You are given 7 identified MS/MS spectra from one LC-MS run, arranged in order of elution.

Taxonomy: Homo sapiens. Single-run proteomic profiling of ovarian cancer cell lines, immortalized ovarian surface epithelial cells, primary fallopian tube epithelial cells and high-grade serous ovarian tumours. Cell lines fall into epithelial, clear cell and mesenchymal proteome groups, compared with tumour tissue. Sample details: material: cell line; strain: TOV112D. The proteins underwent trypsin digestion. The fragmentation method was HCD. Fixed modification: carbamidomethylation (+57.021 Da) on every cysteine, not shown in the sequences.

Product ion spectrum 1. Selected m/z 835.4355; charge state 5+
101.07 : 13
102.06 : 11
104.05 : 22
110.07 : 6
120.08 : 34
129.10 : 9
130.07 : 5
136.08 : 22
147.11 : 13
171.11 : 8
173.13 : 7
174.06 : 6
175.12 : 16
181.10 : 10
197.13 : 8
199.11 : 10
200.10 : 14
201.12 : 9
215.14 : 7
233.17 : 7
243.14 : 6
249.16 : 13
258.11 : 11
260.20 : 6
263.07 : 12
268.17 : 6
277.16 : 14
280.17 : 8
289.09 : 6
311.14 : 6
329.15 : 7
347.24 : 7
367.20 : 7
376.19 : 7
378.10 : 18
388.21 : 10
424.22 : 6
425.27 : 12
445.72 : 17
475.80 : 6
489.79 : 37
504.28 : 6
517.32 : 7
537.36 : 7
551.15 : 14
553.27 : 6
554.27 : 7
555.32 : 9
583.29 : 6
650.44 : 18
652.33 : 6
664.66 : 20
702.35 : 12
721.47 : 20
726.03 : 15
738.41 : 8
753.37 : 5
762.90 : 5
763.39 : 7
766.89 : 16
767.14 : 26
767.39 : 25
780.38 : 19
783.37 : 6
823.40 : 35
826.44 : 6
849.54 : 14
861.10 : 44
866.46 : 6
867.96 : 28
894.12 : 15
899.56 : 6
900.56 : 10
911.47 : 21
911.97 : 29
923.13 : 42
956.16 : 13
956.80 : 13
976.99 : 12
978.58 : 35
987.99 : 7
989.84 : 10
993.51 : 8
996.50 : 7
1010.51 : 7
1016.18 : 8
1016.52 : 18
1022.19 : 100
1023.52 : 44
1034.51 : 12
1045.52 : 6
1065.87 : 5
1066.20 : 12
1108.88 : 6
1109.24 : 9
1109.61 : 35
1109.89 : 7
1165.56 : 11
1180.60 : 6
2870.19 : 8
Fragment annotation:
y1 175.12
y4 504.28
y6++ 388.21
y7++ 445.72
y17+++ 664.66
y18+++ 702.35
y19+++ 726.03
y20+++ 780.38
y21+++ 823.40
y22+++ 861.10
y23+++ 894.12
y24+++ 923.13
y25+++ 956.16
y26+++ 989.84
y27+++ 1022.19
y28+++ 1065.87
y29+++ 1108.88
b5 537.36
b6 650.44
b7 721.47
b8 849.54
b8++ 425.27
b9 978.58
b9++ 489.79
b10 1109.61
b14-H2O++ 738.41
internal PT-CO 171.11
internal TV-CO 173.13
internal PT-H2O 181.10
internal PT 199.11
internal AQ 200.10
internal TV 201.12
internal LE-CO 215.14
internal LE 243.14
internal QE 258.11
internal GPL 268.17
internal AQE-H2O 311.14
internal AQE 329.15
Imm-Q 101.07
Imm-E 102.06
Imm-M 104.05
Imm-Y 136.08
y28+++ M+1 1066.20
Peptide call: IRGPLLAQEMPTVSVLEYALPQRPPQGPEDDRDLSER
Est. probability: 0.99
Formula: C181H294N52O59S

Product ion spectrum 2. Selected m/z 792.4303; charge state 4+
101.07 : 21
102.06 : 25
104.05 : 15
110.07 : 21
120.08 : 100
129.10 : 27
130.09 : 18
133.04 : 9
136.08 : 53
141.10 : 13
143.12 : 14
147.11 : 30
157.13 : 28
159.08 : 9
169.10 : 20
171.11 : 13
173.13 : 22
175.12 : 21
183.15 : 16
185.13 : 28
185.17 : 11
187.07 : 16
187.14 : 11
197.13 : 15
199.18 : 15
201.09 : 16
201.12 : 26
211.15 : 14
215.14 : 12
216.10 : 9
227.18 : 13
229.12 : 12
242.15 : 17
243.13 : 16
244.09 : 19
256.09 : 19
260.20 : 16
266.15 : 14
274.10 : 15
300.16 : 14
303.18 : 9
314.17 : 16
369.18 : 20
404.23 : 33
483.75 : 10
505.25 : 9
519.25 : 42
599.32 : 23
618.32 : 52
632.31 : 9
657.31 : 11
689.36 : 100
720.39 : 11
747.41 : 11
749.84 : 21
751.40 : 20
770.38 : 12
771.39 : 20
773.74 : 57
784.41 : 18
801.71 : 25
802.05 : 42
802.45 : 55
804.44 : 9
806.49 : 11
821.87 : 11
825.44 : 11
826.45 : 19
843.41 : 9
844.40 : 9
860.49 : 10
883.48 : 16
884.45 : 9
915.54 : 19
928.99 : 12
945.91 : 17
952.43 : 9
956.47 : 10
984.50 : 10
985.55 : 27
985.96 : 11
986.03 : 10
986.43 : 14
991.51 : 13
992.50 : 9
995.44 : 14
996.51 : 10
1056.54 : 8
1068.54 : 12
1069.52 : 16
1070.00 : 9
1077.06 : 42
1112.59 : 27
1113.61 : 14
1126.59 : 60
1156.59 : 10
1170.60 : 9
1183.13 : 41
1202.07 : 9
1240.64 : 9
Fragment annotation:
y1 175.12
y3 303.18
y4 404.23
y5 519.25
y6 618.32
y7 689.36
y8 802.45
y9 915.54
y18++ 928.99
y19++ 985.55
b5 657.31
b6 770.38
b7 883.48
b8 984.50
b10++ 599.32
b12++ 720.39
b17++ 991.51
b19++ 1077.06
b20++ 1126.59
b20+++ 751.40
b21++ 1183.13
b8-H2O++ 483.75
b19-NH3++ 1068.54
a1 101.07
Imm-E 102.06
Peptide call: QRDEQLLTNVLETLRGDGNVLIAVDTAGR
Est. probability: 0.99
Formula: C133H228N42O47

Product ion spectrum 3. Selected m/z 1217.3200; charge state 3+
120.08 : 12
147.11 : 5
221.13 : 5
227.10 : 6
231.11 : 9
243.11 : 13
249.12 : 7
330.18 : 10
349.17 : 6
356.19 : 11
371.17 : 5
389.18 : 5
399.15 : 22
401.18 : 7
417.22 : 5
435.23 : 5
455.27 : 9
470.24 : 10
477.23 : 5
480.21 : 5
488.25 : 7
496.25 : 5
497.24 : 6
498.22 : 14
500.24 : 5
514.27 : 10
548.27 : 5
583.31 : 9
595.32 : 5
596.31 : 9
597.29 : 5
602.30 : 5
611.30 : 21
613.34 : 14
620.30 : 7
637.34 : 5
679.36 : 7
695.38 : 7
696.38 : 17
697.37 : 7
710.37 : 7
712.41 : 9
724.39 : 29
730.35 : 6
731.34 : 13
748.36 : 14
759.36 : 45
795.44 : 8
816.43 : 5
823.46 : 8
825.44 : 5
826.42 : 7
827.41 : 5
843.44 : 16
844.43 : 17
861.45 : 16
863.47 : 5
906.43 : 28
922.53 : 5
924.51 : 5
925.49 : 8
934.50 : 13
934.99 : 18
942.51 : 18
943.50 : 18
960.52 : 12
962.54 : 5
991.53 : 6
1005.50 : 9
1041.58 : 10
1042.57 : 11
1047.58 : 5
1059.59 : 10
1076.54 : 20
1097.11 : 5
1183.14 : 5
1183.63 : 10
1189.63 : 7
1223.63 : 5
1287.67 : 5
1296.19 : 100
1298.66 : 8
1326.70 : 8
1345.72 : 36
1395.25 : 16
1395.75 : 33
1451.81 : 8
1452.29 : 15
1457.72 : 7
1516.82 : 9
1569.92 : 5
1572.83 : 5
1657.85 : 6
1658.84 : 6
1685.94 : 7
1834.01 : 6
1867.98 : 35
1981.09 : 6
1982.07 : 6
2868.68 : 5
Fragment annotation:
y1 147.11
y3 349.17
y4 477.23
y5 548.27
y7 759.36
y8 906.43
y9 1005.50
y10 1076.54
y11 1189.63
y11++ 595.32
y12 1326.70
y15 1657.85
y17 1867.98
y17++ 934.50
y18 1981.09
y19++ 1047.58
y20++ 1097.11
y22++ 1183.14
y24++ 1296.19
y25++ 1345.72
y26++ 1395.25
y27++ 1451.81
y29++ 1572.83
b2 249.12
b4 435.23
b6 620.30
b7 748.36
b8 861.45
b9 960.52
b10 1059.59
b14 1457.72
y7-H2O++ 371.17
y17-H2O++ 925.49
y24-NH3++ 1287.67
b2-H2O 231.11
b3-H2O 330.18
b4-H2O 417.22
b5-H2O 488.25
b6-H2O 602.30
b7-H2O 730.35
b7-NH3 731.34
b8-H2O 843.44
b8-NH3 844.43
b9-H2O 942.51
b9-NH3 943.50
b10-H2O 1041.58
b10-NH3 1042.57
a2 221.13
internal PE 227.10
internal NQ 243.11
internal NQL 356.19
internal PEGD 399.15
internal SANQ 401.18
internal PEGDV 498.22
internal PEGDVL 611.30
Imm-F 120.08
y22++ M+1 1183.63
y26++ M+1 1395.75
y15 M+1 1658.84
Peptide call: FTVSANQLVVPEGDVLLPLSLMHIAVFPNAQSDK
Est. probability: 0.99
Formula: C166H265N41O49S

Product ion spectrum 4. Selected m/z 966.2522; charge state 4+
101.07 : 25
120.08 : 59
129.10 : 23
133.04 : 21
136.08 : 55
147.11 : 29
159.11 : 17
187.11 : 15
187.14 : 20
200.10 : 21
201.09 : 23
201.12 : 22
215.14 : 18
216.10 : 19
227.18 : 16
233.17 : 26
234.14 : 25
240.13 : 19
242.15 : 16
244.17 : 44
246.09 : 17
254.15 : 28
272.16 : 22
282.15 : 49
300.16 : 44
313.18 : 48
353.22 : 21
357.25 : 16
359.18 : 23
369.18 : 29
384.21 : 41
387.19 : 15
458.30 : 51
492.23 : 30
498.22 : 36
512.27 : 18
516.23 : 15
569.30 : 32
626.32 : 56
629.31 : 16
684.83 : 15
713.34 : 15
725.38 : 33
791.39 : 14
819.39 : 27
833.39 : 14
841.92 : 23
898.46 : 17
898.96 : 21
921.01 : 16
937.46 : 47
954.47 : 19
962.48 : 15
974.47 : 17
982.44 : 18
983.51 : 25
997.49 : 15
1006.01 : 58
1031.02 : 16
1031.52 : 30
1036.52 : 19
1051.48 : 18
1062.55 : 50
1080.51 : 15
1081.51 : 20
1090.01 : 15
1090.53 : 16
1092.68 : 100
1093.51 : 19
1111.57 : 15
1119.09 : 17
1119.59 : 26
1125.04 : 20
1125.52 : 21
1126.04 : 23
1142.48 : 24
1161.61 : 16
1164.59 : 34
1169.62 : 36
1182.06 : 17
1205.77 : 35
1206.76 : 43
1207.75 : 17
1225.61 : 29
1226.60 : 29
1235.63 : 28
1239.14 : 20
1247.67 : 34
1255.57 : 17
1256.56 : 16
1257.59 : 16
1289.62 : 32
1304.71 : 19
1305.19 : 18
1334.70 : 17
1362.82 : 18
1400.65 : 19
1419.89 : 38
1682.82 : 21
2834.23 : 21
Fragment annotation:
y1 147.11
y4 458.30
y9 983.51
y10 1111.57
y11 1225.61
y14++ 791.39
y15 1682.82
y15++ 841.92
y16++ 898.46
y17++ 962.48
y18++ 1006.01
y19++ 1062.55
y20++ 1119.09
y21++ 1169.62
y23++ 1247.67
b7 819.39
b8 982.44
b9 1142.48
b10 1255.57
y1-H2O 129.10
y13-H2O++ 725.38
y15-NH3++ 833.39
y18-NH3++ 997.49
y23-NH3++ 1239.14
a2 233.17
Imm-Q 101.07
Imm-F 120.08
Imm-C(cam) 133.04
Imm-Y 136.08
y16++ M+1 898.96
y20++ M+1 1119.59
Peptide call: FLQDSVEYCIIGVTILSQLTNEINQADTTHPLTK
Est. probability: 0.99
Formula: C170H273N43O57S

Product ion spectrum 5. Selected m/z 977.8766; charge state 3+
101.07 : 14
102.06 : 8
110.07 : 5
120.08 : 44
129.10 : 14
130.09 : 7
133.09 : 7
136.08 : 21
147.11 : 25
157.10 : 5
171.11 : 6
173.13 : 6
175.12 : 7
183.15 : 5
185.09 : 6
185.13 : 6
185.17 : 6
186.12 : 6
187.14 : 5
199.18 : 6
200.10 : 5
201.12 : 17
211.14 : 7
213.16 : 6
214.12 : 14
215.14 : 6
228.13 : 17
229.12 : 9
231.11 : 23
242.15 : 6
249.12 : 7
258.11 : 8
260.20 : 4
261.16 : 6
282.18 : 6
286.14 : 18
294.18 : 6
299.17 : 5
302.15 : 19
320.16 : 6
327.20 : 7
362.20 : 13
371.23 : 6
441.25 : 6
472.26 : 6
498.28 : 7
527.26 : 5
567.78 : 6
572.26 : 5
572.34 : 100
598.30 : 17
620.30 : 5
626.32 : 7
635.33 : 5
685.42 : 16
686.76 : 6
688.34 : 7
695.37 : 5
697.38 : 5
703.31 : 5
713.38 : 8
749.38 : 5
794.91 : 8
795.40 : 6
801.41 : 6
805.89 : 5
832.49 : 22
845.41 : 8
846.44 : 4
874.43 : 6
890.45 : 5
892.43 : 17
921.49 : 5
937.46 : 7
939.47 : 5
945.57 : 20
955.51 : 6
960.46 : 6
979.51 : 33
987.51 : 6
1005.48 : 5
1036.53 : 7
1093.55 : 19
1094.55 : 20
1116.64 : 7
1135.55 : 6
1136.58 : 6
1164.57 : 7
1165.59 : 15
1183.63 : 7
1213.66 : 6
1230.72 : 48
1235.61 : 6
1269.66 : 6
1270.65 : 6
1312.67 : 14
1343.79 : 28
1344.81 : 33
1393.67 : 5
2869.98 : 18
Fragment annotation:
y1 147.11
y3 362.20
y5 572.34
y6 685.42
y7 832.49
y8 945.57
y11 1230.72
y12 1343.79
b2 249.12
b3 320.16
b9 892.43
y1-H2O 129.10
y1-NH3 130.09
y11-NH3 1213.66
b2-H2O 231.11
b3-H2O 302.15
b9-H2O 874.43
b10-H2O 987.51
internal IN(deam)G 286.14
internal LNV 327.20
internal ASVL 371.23
Imm-Q 101.07
Imm-E 102.06
Imm-F 120.08
Peptide call: FTAPSMASVLEQLNVIN(deam)GILFIPLSQK
Est. probability: 0.90
Formula: C135H219N31O39S

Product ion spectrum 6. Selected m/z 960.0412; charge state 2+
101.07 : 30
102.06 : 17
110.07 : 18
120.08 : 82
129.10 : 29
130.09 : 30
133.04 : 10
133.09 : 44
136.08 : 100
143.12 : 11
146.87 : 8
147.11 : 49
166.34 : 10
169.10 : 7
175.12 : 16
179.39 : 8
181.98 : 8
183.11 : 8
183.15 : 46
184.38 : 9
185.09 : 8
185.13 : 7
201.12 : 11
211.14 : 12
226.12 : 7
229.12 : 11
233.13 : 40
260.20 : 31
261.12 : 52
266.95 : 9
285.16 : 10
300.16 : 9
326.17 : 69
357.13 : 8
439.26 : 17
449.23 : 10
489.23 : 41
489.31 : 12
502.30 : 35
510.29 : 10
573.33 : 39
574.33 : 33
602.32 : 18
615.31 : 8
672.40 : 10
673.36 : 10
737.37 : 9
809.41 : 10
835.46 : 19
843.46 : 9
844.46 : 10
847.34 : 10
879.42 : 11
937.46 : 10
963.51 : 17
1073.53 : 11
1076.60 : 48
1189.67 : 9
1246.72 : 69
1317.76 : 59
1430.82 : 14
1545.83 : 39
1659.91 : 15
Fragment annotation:
y1 147.11
y2 260.20
y4 502.30
y5 573.33
y6 672.40
y7 835.46
y8 963.51
y9 1076.60
y10 1189.67
y11 1246.72
y12 1317.76
y13 1430.82
b2 261.12
b4 489.23
b5 602.32
b6 673.36
b8 843.46
y1-H2O 129.10
y1-NH3 130.09
a2 233.13
internal PI-CO 183.15
internal LA 185.13
internal ID-CO 201.12
internal PI 211.14
internal ID 229.12
internal VAN 285.16
internal DLA 300.16
internal PID 326.17
internal PIDL 439.26
internal PIDLA 510.29
Imm-Q 101.07
Imm-Y 136.08
b8 M+1 844.46
Peptide call: YPIDLAGLLQYVANQLK
Est. probability: 0.99
Formula: C90H143N21O25

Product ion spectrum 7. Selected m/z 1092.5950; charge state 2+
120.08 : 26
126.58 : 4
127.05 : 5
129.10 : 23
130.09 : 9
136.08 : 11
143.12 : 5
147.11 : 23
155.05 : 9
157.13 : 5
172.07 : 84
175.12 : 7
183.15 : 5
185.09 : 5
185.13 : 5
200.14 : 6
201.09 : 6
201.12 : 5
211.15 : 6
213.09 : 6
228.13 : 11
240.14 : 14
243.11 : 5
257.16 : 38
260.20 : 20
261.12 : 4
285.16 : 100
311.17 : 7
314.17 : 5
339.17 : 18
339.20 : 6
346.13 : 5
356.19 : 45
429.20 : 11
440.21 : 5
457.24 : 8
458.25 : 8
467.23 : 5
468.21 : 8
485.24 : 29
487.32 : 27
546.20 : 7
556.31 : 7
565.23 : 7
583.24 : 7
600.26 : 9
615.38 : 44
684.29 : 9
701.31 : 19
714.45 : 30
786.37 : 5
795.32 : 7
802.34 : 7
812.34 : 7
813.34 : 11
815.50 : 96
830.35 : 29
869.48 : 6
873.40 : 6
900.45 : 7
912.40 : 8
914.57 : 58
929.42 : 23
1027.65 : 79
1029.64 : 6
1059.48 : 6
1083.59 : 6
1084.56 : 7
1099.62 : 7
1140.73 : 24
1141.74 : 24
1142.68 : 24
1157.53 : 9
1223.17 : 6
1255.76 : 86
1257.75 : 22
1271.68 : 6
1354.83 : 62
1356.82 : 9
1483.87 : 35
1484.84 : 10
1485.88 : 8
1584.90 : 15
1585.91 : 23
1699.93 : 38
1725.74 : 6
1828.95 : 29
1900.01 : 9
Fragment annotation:
y1 147.11
y2 260.20
y4 487.32
y5 615.38
y6 714.45
y7 815.50
y8 914.57
y9 1027.65
y10 1140.73
y11 1255.76
y12 1354.83
y13 1483.87
y14 1584.90
y15 1699.93
y17 1900.01
b2 172.07
b3 285.16
b4 356.19
b5 485.24
b6 600.26
b7 701.31
b8 830.35
b9 929.42
b11 1157.53
y1-H2O 129.10
y1-NH3 130.09
b2-NH3 155.05
b4-NH3 339.17
b5-NH3 468.21
b6-NH3 583.24
b7-NH3 684.29
b8-H2O 812.34
b8-NH3 813.34
b9-NH3 912.40
a3 257.16
a5 457.24
prec-H2O++ 1083.59
internal IA-CO 157.13
internal IA 185.13
internal NI-CO 200.14
internal AE 201.09
internal VT 201.12
internal NI 228.13
internal QN 243.11
internal IAE 314.17
internal IAED 429.20
y10 M+1 1141.74
y14 M+1 1585.91
Peptide call: GNIAEDTEVDILVTVQNLLK
Est. probability: 0.99
Formula: C95H162N24O34